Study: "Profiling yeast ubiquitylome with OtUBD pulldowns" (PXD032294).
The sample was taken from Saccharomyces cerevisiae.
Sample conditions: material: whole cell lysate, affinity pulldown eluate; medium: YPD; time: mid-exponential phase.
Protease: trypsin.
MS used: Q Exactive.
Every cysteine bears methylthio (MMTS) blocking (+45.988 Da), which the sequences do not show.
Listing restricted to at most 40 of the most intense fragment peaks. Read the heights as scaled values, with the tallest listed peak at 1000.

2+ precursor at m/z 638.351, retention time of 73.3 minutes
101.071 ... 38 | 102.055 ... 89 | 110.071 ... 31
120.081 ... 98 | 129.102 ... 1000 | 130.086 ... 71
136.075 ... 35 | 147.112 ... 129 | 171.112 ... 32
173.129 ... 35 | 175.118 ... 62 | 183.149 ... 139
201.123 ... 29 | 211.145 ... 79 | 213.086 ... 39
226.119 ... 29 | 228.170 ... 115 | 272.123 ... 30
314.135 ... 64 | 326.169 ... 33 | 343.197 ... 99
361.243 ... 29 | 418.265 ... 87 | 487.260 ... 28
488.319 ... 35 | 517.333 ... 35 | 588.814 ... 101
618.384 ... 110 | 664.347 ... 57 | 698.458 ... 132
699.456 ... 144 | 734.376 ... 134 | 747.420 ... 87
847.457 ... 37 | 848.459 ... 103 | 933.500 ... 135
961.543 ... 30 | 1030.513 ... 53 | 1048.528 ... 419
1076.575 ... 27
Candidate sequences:
1) VKDWETVGTLK [secure, 99%]
Mods: none; Formula: C58H94N14O18; Source protein: Protein MAK11 (MAK11, P20484); Protein positions: 136-146; Precursor neutral mass: 1274.687 Da; Order taken from the database: T9-L10
Assigned peaks:
147.112: y1
361.243: y3
418.265: y4
517.333: y5
618.384: y6
747.420: y7
933.500: y8
1048.528: y9
588.814: y10(2+)
228.170: b2
343.197: b3
129.102: y1-H2O
130.086: y1-NH3
1030.513: y9-H2O
211.145: b2-NH3
326.169: b3-NH3
102.055: imm. E